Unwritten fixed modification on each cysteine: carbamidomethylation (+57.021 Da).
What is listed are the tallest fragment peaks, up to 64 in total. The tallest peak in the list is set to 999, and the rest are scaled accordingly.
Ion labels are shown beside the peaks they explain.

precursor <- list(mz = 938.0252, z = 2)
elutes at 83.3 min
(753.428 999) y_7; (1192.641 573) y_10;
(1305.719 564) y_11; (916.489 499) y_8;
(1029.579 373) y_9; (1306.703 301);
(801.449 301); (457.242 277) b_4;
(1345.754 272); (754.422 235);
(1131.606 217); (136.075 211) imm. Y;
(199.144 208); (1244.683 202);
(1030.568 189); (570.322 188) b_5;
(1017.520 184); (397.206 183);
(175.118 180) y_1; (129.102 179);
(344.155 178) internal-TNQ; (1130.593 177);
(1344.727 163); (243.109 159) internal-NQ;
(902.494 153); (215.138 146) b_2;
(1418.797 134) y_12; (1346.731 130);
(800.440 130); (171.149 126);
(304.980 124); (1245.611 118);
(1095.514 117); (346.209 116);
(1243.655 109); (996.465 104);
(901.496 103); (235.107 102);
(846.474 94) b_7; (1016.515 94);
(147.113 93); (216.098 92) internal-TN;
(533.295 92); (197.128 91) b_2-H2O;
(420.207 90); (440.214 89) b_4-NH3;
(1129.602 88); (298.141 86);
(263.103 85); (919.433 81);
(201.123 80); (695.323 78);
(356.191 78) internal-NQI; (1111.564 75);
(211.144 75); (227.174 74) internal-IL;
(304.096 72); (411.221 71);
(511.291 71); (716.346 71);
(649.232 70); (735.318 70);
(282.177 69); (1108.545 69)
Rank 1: ITNQILYLYPPVEGVR
Estimated probability: 99%
Mods: none
Chemical formula: C88H139N21O24
Monoisotopic mass: 1874.0302 Da
Explained intensity: 46%
Bonds covered: 8 of 15
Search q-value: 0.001
Neutral mass: 1874.036 Da

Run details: Cleavage enzyme: trypsin. Recorded with HCD fragmentation (instrument: Q Exactive HF-X).